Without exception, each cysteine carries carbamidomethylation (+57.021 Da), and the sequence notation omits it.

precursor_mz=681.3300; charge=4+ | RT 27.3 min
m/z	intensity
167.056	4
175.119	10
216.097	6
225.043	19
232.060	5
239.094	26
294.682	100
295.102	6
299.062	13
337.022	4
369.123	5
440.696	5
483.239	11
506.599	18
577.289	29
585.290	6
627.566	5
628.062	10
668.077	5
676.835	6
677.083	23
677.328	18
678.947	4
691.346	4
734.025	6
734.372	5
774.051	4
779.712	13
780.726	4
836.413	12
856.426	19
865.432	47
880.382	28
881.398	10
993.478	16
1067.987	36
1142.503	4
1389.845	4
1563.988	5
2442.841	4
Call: SQGLHENNIPDNETGRKEDKRER (prob. 0.90)
PTMs: none
Calculated monoisotopic mass: 2721.3179 Da
Mass error: -9.9 ppm
Share of listed intensity explained: 71%
Backbone bonds with an ion: 8 of 22
From protein: Vasculin (GPBP1, Q86WP2)
Location: 107-129
Protein's organism: Homo sapiens
Precursor neutral mass: 2721.291 Da
Fragment assignments:
- y1, 175.119
- b2, 216.097
- y4(2+), 294.682
- b8(2+), 440.696
- y12(3+), 506.599
- y14(3+), 577.289
- y21(4+), 627.566
- p-H2O(4+), 676.835
- p-NH3(4+), 677.083
- p-NH3(4+) isotope, 677.328
- y18(3+), 734.025
- y19(3+), 779.712
- y21(3+), 836.413
- y14-H2O(2+), 856.426
- y14(2+), 865.432
- b8, 880.382
- b9, 993.478
- b19(2+), 1067.987

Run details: Source species: Homo sapiens. The enzyme used for digestion was trypsin. The experiment used HCD for fragmentation.